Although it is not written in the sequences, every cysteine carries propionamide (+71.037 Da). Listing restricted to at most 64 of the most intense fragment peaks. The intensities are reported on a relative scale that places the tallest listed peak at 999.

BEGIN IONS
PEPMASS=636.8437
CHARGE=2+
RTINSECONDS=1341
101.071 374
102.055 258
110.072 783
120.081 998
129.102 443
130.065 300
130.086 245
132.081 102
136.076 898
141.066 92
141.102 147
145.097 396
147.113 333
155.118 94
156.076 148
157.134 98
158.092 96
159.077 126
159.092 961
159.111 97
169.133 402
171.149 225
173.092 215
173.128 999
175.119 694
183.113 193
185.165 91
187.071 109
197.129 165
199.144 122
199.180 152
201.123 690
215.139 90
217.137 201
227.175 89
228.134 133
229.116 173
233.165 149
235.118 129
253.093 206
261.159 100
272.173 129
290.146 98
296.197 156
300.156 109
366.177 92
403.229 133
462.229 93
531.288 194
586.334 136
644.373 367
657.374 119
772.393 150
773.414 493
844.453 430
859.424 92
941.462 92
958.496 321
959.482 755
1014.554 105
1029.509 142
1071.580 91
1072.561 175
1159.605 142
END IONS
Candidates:
1) LSLN(+0.98)AELQLDR 99%
Modifications: deamidation on N4
Formula: C54H93N15O20
Matched intensity: 38%
Bonds covered: 10 of 10
Protein: Integrin alpha-IIb (ITGA2B, P08514)
Location: 533-543
Measured neutral mass: 1271.673 Da
Residues the ladder does not order: none
Matched peaks: y1 175.119 | y2 290.146 | y3 403.229 | y4 531.288 | y5 644.373 | y6 773.414 | y7 844.453 | y8 959.482 | y9 1072.561 | y10 1159.605 | b2 201.123 | y1-NH3 158.092 | y8-H2O 941.462 | b2-H2O 183.113 | b3-H2O 296.197 | a2 173.128 | int LN(+0.98)A 300.156 | imm(Q) 101.071 | imm(E) 102.055

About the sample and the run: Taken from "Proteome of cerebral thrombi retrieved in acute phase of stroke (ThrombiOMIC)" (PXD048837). The sample comes from Homo sapiens. Sample details: material: cerebral thrombus; clinical group: acute ischemic stroke with large vessel occlusion; treatment: mechanical thrombectomy; extract: gel portion 130-40 kDa, in-gel tryptic digest. Proteins were proteolysed with trypsin. Recorded with HCD fragmentation (instrument: Q Exactive).